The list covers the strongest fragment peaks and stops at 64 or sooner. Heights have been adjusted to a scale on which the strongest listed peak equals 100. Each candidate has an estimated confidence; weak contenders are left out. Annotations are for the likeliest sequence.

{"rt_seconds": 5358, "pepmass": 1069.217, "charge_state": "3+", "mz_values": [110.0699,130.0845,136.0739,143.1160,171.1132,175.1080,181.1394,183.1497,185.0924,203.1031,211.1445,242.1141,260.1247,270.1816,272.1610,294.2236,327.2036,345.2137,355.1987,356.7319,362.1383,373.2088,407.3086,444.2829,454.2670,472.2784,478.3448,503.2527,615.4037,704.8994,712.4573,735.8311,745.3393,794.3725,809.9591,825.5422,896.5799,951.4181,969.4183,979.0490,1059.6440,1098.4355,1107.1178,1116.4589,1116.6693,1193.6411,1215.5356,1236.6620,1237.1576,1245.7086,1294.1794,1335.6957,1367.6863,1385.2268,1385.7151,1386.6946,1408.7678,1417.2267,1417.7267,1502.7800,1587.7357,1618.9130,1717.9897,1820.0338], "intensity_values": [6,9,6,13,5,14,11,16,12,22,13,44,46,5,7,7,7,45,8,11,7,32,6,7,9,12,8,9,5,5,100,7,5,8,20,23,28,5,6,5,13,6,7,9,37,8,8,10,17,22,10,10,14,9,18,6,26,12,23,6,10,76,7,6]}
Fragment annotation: {"181.1394": "y1", "294.2236": "y2", "407.3086": "y3", "478.3448": "y4", "615.4037": "y5", "712.4573": "y6", "356.7319": "y6^2+", "825.5422": "y7", "896.5799": "y8", "1059.6440": "y9", "1116.6693": "y10", "1245.7086": "y11", "1408.7678": "y12", "1618.9130": "y14", "809.9591": "y14^2+", "1717.9897": "y15", "1107.1178": "y20^2+", "1236.6620": "y23^2+", "1294.1794": "y24^2+", "1367.6863": "y25^2+", "1417.2267": "y26^2+", "203.1031": "b2", "260.1247": "b3", "373.2088": "b4", "472.2784": "b5", "1587.7357": "b16", "794.3725": "b16^2+", "1335.6957": "y25-CH4SO^2+", "1385.2268": "y26-CH4SO^2+", "185.0924": "b2-H2O", "242.1141": "b3-H2O", "355.1987": "b4-H2O", "454.2670": "b5-H2O", "735.8311": "b15-H2O^2+", "175.1080": "a2", "345.2137": "a4", "444.2829": "a5", "171.1132": "GI internal", "183.1497": "PI-CO internal", "211.1445": "PI internal", "270.1816": "GIV internal", "272.1610": "TGI internal", "362.1383": "VM(ox)D internal", "503.2527": "PIYE internal", "110.0699": "immonium H", "136.0739": "immonium Y", "1237.1576": "y23^2+ 13C", "1417.7267": "y26^2+ 13C"}
Candidates: {"TTGIVM(ox)DSGDGVTHTVPIYEGYALPHAILR(+6)": 0.99}
Modified residues: oxidation on M6 and a heavy SILAC label on R30 | Formula: C136[13C]6H223N37O45S | Calculated monoisotopic mass: 3204.6221 Da | Share of listed intensity explained: 88% | Cleavages seen: 21 of 29 | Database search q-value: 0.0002 | Measured neutral mass: 3204.629 Da | Order not fixed by the main ion series: S8-D10, G11-T15, P17-I18

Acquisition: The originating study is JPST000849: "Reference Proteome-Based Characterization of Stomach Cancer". Origin (species): Homo sapiens. The sample: strain: SNU-16; material: cells; health: stomach cancer; fraction: fraction 6. Proteins were cut into peptides with trypsin. Precursors were fragmented using HCD; instrument: Q Exactive.